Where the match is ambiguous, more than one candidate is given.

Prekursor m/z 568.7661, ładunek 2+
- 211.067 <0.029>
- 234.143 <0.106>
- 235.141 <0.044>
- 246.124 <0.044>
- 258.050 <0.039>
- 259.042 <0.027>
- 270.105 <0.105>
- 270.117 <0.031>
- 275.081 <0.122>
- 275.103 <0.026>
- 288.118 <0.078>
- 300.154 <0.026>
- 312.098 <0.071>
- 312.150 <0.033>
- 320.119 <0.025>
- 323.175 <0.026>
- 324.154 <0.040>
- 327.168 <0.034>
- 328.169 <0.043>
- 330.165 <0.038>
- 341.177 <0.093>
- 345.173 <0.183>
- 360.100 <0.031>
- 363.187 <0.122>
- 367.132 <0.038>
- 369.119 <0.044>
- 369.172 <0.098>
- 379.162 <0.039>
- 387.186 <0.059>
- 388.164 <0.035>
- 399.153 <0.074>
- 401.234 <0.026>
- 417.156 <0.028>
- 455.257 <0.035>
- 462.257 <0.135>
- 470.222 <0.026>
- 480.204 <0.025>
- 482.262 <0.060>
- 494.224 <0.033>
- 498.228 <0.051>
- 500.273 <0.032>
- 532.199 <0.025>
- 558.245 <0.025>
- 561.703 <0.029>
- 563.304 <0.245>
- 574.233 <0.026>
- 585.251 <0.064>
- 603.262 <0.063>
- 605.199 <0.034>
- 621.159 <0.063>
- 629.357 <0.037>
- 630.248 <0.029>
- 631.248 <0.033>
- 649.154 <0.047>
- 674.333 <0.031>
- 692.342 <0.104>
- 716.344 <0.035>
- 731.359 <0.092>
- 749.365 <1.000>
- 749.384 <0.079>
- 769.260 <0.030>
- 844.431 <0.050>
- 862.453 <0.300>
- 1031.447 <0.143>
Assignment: NC[Carbamidomethyl]IGETVESK
Certainty: 0.99
Not ruled out: nothing close
Mods: carbamidomethylation on C2; Elemental formula: C45H77N13O19S; Bonds covered: 7 of 9; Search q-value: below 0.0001; Measured neutral mass: 1135.518 Da; Order taken from the database: N1-C2, S9-K10
Ion assignments: 234.143 -> y2, 363.187 -> y3, 462.257 -> y4, 563.304 -> y5, 692.342 -> y6, 749.365 -> y7, 862.453 -> y8, 275.081 -> b2, 388.164 -> b3, 574.233 -> b5, 345.173 -> y3-H2O, 674.333 -> y6-H2O, 731.359 -> y7-H2O, 844.431 -> y8-H2O, 258.050 -> b2-NH3, 288.118 -> internal-GET, 300.154 -> internal-IGE, 330.165 -> internal-ETV, 387.186 -> internal-GETV

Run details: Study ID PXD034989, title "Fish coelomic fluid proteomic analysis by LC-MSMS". Digestion enzyme: trypsin. Measured on timsTOF Pro.